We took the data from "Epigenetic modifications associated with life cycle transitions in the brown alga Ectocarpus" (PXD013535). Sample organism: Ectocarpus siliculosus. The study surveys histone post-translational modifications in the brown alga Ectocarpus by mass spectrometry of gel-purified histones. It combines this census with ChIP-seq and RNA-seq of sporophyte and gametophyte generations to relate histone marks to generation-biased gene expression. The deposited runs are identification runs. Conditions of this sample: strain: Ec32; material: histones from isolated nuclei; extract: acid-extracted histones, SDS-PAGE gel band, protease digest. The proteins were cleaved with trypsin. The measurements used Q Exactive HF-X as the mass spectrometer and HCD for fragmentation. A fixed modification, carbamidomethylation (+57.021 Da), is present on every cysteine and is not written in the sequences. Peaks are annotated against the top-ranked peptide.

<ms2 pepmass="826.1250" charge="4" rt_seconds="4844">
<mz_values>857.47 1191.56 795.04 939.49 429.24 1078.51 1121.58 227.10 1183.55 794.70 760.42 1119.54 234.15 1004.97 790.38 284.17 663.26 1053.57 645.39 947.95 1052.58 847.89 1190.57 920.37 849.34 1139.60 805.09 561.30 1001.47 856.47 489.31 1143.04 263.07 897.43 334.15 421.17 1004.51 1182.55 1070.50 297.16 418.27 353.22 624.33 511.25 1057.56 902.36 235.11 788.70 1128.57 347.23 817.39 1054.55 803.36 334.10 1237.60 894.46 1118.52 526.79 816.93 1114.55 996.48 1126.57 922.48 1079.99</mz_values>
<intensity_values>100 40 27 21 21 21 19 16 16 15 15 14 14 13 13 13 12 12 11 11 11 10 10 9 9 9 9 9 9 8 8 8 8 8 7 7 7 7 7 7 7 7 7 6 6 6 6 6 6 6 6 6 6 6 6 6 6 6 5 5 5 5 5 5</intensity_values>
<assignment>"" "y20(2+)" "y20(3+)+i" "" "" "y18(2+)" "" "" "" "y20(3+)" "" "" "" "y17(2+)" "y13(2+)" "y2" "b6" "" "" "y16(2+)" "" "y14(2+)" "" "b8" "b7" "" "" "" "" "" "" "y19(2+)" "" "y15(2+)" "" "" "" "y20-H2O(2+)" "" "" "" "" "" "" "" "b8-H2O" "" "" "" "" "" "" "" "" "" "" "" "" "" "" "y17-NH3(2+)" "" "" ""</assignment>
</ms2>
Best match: AM[Oxidation]TDLDWAPEFNTVDGLRDSYENDFVHK (90%)
Modified residues: oxidation on M2
Protein: 38 kDa ribosome-associated protein (38, D8LDG3)
Taxon: Ectocarpus siliculosus